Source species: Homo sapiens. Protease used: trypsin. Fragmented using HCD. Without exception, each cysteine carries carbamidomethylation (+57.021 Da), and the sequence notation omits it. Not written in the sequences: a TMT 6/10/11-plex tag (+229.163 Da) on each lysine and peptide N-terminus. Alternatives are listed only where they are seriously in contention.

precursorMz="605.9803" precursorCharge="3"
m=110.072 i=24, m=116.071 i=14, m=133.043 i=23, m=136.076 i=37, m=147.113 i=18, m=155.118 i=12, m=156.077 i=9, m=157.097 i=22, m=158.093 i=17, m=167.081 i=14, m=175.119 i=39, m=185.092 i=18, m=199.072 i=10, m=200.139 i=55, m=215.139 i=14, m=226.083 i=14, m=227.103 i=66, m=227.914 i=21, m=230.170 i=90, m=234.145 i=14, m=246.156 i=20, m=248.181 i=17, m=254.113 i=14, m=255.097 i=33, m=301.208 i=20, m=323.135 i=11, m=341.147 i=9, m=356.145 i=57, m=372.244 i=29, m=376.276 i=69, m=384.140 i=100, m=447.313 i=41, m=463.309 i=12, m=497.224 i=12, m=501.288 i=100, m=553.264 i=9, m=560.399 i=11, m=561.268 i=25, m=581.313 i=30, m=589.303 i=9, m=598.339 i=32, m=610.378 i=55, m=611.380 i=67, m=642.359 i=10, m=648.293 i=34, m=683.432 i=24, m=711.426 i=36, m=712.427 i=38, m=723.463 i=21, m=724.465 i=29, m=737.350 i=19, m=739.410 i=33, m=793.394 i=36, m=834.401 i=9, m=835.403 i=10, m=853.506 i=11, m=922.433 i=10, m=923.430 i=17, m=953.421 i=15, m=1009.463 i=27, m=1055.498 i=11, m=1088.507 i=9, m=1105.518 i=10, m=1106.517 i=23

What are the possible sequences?
1. AAEPLPSSSVSGEEAR	near certain

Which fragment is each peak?
158.093 [y1-NH3]; 175.119 [y1]; 230.170 [cleaved tag]; 246.156 [y2]; 301.208 [b1]; 372.244 [b2]; 501.288 [b3]; 553.264 [y11++]; 561.268 [y5]; 598.339 [b4]; 648.293 [y6]; 683.432 [a5]; 711.426 [b5]; 834.401 [y8]; 835.403 [y8 13C]; 1105.518 [y11]